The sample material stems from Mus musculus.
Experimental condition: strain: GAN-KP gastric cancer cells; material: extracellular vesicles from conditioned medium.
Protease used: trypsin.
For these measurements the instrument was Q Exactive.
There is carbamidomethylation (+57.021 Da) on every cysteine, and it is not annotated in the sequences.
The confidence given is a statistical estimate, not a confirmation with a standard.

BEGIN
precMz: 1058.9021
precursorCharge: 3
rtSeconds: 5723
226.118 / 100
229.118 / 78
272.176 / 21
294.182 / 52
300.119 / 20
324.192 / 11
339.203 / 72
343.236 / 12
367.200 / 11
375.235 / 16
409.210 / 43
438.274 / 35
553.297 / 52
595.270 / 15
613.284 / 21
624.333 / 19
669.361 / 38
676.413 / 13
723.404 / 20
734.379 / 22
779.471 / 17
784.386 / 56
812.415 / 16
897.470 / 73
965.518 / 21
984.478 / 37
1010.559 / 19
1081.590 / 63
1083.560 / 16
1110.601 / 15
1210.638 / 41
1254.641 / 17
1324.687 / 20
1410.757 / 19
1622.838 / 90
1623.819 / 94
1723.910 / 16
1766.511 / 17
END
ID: EVLPQLVDAVTSAQTPDSLEAILDFLDFK - probable
PTMs: none | Molecular formula: C144H228N32O48 | Calculated mass: 3173.6384 Da | Precursor mass error: +14.5 ppm | Intensity explained: 71% | Bond coverage: 13 of 28 | Source protein: Microsomal triglyceride transfer protein large subunit (Mttp, O08601) | Species: Mus musculus | Precursor neutral mass: 3173.684 Da | Order not fixed by the main ion series: E1-V2, L3-V7, D8-A9, V10-T15, P16-D17, S18-L19, F25-L26, F28-K29
Annotation: 294.182 y2 +FK; 409.210 y3 +D; 669.361 y5 +FL; 784.386 y6 +D; 897.470 y7 +L; 1010.559 y8 +I; 1081.590 y9 +A; 1210.638 y10 +E; 1410.757 y12 +SL; 1622.838 y14 +PD; 229.118 b2 +EV; 779.471 b7; 965.518 b9 +DA; 324.192 b3-H2O; 226.118 internal PQ; 300.119 internal PDS; 339.203 internal LPQ; 438.274 internal VLPQ; 553.297 internal PQLVD; 613.284 internal PDSLEA; 624.333 internal PQLVDA